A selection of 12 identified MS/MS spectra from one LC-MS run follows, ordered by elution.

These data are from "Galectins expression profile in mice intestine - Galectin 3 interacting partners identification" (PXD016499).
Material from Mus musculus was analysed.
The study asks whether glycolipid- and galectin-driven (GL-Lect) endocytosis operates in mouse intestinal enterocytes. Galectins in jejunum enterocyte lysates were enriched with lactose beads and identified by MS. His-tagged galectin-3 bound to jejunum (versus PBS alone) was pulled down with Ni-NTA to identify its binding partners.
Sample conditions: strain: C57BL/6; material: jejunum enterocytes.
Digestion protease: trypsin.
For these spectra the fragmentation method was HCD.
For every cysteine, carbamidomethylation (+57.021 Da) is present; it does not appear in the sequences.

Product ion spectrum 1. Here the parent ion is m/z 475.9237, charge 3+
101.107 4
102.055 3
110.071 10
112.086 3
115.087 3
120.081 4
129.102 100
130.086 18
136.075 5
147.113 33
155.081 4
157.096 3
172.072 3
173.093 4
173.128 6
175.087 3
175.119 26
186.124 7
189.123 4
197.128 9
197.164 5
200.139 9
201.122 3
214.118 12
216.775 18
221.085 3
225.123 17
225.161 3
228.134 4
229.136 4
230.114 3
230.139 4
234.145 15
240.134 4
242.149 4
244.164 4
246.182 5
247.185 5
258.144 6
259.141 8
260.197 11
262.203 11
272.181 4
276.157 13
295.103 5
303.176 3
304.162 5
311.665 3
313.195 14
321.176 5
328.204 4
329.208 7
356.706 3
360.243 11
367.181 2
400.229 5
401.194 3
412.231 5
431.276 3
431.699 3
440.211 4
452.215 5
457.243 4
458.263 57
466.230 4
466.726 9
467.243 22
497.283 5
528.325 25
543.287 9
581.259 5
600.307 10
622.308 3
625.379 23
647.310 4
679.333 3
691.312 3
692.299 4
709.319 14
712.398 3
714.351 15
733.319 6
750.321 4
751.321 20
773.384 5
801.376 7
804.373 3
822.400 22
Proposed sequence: RGTLDGNSPPQRK
Confidence: 99%
Formula: C58H100N22O20
Cleavages seen: 7 of 12
Ion assignments:
101.11 imm(K)
112.09 imm(R-NH3)
129.10 y1-H2O
130.09 y1-NH3
147.11 y1
313.20 y5 2+
356.71 y6 2+
401.19 b8 2+
431.28 y3
528.33 y4
543.29 b5
600.31 b6
625.38 y5
712.40 y6
714.35 b7
773.38 a8
801.38 b8
Apparently also in the isolation window: KLQEMSSK (2+), giving y2 234.15, y3 321.18, y4 452.22, y5 581.26, y6 709.32, y7 822.40

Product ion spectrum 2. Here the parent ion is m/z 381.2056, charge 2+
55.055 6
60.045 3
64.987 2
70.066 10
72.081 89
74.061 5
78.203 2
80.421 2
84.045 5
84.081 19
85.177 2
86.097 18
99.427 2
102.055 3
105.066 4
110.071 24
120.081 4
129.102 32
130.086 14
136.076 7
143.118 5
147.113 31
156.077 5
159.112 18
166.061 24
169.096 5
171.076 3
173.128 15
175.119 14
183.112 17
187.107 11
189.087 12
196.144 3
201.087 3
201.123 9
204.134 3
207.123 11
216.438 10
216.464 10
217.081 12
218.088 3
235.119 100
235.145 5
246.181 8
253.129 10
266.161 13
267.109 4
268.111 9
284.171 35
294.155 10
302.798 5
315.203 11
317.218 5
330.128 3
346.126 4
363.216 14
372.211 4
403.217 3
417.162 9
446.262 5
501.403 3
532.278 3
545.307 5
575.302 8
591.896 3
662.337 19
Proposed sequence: VSEEAVK
Confidence: 99%
Formula: C32H56N8O13
Cleavages seen: 6 of 6
Ion assignments:
60.05 imm(S)
72.08 imm(V)
84.05 imm(E-H2O)
84.08 imm(K-NH3)
102.06 imm(E)
129.10 y1-H2O
130.09 y1-NH3
147.11 y1
159.11 a2
169.10 b2-H2O
187.11 b2
246.18 y2
317.22 y3
330.13 internal-EEA
346.13 internal-SEE
417.16 internal-SEEA
446.26 y4
575.30 y5
662.34 y6

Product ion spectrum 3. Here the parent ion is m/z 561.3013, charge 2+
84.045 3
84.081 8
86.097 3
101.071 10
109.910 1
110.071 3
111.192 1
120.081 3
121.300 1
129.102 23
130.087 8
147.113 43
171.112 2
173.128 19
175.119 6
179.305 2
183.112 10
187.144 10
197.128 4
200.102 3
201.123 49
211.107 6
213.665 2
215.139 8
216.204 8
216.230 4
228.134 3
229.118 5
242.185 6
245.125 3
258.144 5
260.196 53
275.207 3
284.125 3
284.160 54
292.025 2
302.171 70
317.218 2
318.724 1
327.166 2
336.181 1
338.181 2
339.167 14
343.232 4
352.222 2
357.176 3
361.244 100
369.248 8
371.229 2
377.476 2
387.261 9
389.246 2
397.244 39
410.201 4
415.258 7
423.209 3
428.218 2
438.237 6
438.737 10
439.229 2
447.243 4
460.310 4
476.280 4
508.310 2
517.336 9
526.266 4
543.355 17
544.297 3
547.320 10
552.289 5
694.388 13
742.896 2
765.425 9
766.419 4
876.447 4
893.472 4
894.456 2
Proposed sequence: EVQAFASNKK
Confidence: 99%
Formula: C49H80N14O16
Cleavages seen: 8 of 9
Ion assignments:
84.05 imm(E-H2O)
84.08 imm(K-NH3)
101.07 imm(Q)
120.08 imm(F)
129.10 y1-H2O
130.09 y1-NH3
147.11 y1
201.12 a2
211.11 b2-H2O
229.12 b2
275.21 y2
339.17 b3-H2O
357.18 b3
389.25 y3
410.20 b4-H2O
428.22 b4
438.24 y8-H2O 2+
438.74 y8-NH3 2+
447.24 y8 2+
476.28 y4
547.32 y5
552.29 p-H2O 2+
694.39 y6
765.43 y7
876.45 y8-NH3
893.47 y8

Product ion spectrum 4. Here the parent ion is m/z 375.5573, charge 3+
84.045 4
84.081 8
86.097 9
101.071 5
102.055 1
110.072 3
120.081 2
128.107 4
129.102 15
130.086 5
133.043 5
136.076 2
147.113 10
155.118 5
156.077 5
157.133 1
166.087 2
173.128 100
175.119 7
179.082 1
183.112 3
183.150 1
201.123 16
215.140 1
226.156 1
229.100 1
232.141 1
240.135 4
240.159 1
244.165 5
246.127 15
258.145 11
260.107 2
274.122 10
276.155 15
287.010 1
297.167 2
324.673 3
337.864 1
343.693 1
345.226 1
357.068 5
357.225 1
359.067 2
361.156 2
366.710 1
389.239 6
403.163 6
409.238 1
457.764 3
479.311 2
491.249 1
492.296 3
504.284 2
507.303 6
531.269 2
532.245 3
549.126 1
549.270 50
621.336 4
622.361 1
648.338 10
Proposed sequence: IPPTVEVIEK
Confidence: 90%
Formula: C52H89N11O16
Cleavages seen: 5 of 9
Ion assignments:
84.05 imm(E-H2O)
84.08 imm(K-NH3)
86.10 imm(L/I)
102.06 imm(E)
129.10 y1-H2O
130.09 y1-NH3
147.11 y1
183.15 a2
258.15 y2-H2O
276.16 y2
337.86 y9 3+
389.24 y3
457.76 y8 2+

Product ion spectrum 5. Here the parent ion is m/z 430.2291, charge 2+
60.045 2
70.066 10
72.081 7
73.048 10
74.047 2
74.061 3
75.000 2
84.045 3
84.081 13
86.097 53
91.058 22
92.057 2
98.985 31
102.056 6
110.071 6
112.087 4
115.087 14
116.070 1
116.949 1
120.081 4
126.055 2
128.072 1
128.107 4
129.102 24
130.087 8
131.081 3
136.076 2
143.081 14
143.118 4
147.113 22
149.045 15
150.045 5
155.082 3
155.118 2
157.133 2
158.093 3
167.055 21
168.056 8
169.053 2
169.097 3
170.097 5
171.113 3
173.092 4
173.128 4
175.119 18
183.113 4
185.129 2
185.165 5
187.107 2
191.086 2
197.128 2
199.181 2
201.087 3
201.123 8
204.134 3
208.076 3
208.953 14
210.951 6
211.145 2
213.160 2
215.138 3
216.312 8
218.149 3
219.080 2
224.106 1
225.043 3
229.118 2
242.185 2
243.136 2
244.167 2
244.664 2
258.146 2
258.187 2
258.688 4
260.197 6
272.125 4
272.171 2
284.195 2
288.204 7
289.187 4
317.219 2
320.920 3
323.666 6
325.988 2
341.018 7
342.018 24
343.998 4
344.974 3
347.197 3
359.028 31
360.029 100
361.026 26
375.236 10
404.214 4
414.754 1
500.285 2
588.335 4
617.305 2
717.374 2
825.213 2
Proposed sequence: AAEALDAAK
Confidence: 99%
Formula: C36H62N10O14
Cleavages seen: 6 of 8
Ion assignments:
84.05 imm(E-H2O)
84.08 imm(K-NH3)
86.10 imm(L/I)
102.06 imm(E)
115.09 a2
129.10 y1-H2O
130.09 y1-NH3
143.08 b2
147.11 y1
201.12 y2-NH3
218.15 y2
272.13 b3
289.19 y3
404.21 y4
588.34 y6
717.37 y7

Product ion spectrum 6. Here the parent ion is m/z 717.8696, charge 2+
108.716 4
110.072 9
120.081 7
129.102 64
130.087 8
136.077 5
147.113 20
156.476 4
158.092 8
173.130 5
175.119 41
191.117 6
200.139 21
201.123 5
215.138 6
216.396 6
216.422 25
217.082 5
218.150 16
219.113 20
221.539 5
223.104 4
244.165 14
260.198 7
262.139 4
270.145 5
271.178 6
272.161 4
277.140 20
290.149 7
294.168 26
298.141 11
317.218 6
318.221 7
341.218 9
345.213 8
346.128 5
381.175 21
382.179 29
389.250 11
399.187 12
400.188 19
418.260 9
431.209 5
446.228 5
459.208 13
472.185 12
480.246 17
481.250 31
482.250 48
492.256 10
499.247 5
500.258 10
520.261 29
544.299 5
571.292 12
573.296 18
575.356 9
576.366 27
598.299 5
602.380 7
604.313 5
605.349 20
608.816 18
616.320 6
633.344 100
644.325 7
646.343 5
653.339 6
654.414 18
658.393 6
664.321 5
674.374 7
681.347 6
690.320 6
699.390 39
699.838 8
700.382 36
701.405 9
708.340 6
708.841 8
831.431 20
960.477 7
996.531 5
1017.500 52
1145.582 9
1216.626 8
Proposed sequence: FAAKGEGQLSAAER
Confidence: 99%
Formula: C61H99N19O21
Cleavages seen: 9 of 13
Ion assignments:
120.08 imm(F)
158.09 y1-NH3
175.12 y1
191.12 a2
219.11 b2
290.15 b3
446.23 y4
573.30 y11 2+
604.31 b6
608.82 y12 2+
644.33 y13 2+
646.34 y6
831.43 y8
960.48 y9
1017.50 y10
1145.58 y11
1216.63 y12

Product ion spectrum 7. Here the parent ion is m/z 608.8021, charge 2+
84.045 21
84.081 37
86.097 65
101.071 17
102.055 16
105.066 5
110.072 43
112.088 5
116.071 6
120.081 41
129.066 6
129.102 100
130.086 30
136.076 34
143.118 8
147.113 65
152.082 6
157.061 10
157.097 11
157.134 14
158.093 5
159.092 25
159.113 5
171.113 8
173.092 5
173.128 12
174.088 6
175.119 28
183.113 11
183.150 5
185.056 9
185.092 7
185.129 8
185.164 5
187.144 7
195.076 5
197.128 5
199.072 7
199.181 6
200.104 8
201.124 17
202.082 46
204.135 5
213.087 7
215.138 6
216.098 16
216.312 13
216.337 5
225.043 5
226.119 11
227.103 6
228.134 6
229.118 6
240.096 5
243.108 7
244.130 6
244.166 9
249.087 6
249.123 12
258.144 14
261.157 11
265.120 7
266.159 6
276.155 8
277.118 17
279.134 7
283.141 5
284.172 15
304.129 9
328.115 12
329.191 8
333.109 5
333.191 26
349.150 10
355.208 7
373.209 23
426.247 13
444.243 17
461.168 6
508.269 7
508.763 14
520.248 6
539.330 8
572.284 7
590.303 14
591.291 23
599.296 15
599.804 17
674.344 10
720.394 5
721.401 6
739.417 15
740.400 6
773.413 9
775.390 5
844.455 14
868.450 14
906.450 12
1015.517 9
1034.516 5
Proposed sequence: SNFEEALAAHK
Confidence: 99%
Formula: C53H81N15O18
Cleavages seen: 8 of 10
Ion assignments:
84.05 imm(E-H2O)
84.08 imm(K-NH3)
86.10 imm(L/I)
102.06 imm(E)
110.07 imm(H)
120.08 imm(F)
129.10 y1-H2O
130.09 y1-NH3
147.11 y1
174.09 a2
185.06 b2-NH3
202.08 b2
266.16 y2-H2O
284.17 y2
349.15 b3
355.21 y3
426.25 y4
461.17 b4-NH3
508.27 y9 2+
539.33 y5
599.80 p-H2O 2+
721.40 y7-H2O
739.42 y7
868.45 y8
1015.52 y9

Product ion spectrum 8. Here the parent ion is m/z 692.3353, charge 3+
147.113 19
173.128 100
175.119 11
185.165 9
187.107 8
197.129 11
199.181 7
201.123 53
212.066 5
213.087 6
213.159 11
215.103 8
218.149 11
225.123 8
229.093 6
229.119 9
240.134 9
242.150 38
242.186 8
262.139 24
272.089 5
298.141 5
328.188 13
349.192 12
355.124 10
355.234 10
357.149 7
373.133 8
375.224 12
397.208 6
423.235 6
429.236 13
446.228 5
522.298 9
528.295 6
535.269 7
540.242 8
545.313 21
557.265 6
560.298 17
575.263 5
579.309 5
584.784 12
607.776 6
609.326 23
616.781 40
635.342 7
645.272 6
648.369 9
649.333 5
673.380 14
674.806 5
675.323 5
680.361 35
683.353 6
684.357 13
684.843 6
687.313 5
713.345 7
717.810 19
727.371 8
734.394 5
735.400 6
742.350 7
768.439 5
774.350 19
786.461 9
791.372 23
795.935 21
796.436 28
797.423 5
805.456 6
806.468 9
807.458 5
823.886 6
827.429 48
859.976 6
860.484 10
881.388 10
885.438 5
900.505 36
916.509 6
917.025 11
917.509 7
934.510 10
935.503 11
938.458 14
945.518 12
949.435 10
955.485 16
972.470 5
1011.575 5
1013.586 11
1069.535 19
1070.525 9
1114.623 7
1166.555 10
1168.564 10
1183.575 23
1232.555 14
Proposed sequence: SLLDVISDPDAGTPEDKM[Oxidation]R
Confidence: 99%
Formula: C86H143N23O34S
Cleavages seen: 10 of 18
Ion assignments:
173.13 a2
175.12 y1
201.12 b2
328.19 internal-LDV
429.24 b4
528.30 b5
584.78 y11-CH4SO 2+
607.78 y11-H2O 2+
616.78 y11 2+
717.81 y13 2+
727.37 y6-CH4SO
742.35 y14-CH4SO 2+
774.35 y14 2+
791.37 y6
823.89 y15 2+
881.39 y16 2+
885.44 y8-CH4SO
949.44 y8
1168.56 y11-CH4SO
1183.58 b12
1232.56 y11
Apparently also in the isolation window: SLNNQFASFIDK (2+), giving y1 147.11, y2 262.14, y3 375.22, b5 557.27, y5 609.33, y6 680.36, y7 827.43, y8 955.49, y9 1069.54

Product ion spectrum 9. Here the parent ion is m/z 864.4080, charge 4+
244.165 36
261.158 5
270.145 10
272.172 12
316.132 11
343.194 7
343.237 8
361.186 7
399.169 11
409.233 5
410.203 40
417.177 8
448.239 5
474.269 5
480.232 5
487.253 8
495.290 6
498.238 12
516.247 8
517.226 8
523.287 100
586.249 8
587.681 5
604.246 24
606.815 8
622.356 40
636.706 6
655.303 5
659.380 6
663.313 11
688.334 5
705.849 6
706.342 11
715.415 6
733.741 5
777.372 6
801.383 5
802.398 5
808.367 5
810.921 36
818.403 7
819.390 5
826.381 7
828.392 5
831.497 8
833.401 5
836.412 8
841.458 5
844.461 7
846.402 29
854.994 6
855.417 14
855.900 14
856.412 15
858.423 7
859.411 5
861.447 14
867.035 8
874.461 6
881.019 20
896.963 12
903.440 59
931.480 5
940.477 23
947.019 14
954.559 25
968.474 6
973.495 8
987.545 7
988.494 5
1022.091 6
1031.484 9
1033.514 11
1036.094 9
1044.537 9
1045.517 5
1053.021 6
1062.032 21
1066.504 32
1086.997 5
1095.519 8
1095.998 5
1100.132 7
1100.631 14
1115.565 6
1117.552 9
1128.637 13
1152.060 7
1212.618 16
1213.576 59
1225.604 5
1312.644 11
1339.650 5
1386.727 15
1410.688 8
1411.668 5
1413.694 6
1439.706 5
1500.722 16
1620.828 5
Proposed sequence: VDGPDVALKDSDQVAQSDGEESPAAEEQLLGER
Confidence: 90%
Formula: C142H228N40O60
Cleavages seen: 9 of 32
Ion assignments:
361.19 y3
474.27 y4
487.25 y8 2+
606.82 y11 2+
705.85 y13-H2O 2+
706.34 y13-NH3 2+
715.42 y6
844.46 y7
973.50 y8
1044.54 y9
1115.57 y10
1212.62 y11
1410.69 y13-H2O
1411.67 y13-NH3
1439.71 b14

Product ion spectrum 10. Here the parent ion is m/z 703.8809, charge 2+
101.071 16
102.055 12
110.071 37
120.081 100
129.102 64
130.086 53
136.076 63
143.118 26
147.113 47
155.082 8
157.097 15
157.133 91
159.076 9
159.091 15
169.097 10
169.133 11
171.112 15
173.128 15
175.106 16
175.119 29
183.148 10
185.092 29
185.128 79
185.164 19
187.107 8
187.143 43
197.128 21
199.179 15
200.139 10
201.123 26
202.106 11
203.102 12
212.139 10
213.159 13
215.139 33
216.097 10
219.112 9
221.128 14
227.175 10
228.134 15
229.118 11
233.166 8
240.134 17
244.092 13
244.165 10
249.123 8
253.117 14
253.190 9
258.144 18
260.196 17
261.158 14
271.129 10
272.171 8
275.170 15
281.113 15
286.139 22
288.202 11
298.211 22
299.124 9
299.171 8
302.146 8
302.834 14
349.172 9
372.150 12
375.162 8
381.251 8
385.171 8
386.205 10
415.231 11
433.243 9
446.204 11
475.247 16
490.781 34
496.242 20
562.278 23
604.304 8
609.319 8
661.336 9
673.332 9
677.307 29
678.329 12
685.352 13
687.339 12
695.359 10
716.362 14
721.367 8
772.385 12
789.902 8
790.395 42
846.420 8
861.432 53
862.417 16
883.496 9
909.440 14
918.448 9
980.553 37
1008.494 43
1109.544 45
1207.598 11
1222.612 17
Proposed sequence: AILTFALDSAEQK
Confidence: 99%
Formula: C63H103N15O21
Cleavages seen: 10 of 12
Ion assignments:
101.07 imm(Q)
102.06 imm(E)
120.08 imm(F)
129.10 y1-H2O
130.09 y1-NH3
147.11 y1
157.13 a2
185.13 b2
258.14 y2-NH3
275.17 y2
298.21 b3
381.25 b4-H2O
386.21 y3-H2O
433.24 internal-LTFA
475.25 y4
496.24 y9-NH3 2+
562.28 y5
677.31 y6
695.36 p-NH3 2+
772.39 y7-H2O
790.40 y7
861.43 y8
1008.49 y9
1109.54 y10
1222.61 y11
Apparently also in the isolation window: TTTLNEQLGQIHYIFSDK (3+), giving b2 203.10, y3 349.17, y5 609.32, y7 909.44, y10 1207.60

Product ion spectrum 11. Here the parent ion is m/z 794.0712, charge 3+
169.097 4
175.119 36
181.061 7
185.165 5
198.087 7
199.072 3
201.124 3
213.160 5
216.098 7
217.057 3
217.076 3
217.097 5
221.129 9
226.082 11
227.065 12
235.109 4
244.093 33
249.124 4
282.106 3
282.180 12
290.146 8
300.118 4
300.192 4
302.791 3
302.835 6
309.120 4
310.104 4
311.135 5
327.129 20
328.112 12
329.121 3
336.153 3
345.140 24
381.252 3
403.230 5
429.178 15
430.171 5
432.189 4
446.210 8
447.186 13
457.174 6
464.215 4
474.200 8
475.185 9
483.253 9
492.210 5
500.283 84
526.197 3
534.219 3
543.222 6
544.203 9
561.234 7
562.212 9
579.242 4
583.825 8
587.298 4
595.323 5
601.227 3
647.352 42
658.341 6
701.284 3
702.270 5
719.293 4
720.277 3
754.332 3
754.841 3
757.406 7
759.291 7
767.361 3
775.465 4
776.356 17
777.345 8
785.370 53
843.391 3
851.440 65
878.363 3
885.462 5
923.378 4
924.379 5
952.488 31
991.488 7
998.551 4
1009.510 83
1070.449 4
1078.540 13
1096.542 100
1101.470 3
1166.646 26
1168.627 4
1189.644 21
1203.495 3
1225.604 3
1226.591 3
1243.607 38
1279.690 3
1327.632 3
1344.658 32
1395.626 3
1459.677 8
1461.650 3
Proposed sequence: EMKGDFM[Oxidation]FVIPALQVAHFQR
Confidence: 90%
Formula: C109H166N28O28S2
Cleavages seen: 10 of 19
Ion assignments:
175.12 y1
429.18 b4-NH3
446.21 b4
543.22 b5-H2O
544.20 b5-NH3
561.23 b5
583.83 y10 2+
587.30 y4
658.34 y5
757.41 y6
885.46 y7
998.55 y8
1101.47 b9
1166.65 y10

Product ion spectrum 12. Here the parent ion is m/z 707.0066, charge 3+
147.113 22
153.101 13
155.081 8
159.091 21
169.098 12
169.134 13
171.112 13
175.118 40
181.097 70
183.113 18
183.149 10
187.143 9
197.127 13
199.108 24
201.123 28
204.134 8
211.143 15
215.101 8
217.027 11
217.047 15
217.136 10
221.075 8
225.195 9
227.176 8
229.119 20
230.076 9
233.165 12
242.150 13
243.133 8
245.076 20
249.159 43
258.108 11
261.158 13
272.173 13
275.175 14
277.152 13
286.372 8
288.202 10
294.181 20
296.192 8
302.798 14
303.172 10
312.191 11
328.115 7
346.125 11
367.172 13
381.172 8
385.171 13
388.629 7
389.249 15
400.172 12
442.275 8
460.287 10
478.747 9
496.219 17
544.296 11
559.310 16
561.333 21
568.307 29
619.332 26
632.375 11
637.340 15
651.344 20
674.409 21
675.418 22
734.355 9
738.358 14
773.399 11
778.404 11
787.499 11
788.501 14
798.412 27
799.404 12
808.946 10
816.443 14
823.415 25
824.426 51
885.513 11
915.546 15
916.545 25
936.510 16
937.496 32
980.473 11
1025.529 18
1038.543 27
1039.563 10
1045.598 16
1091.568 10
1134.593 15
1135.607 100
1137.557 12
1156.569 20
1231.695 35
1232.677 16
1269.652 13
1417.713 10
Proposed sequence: LDETDEFLMNLFFDNKK
Confidence: 90%
Formula: C96H143N21O31S
Cleavages seen: 9 of 16
Ion assignments:
147.11 y1
201.12 a2
229.12 b2
389.25 y3
651.34 y5
773.40 y12 2+
798.41 y6
1025.53 y8
1156.57 y9
1269.65 y10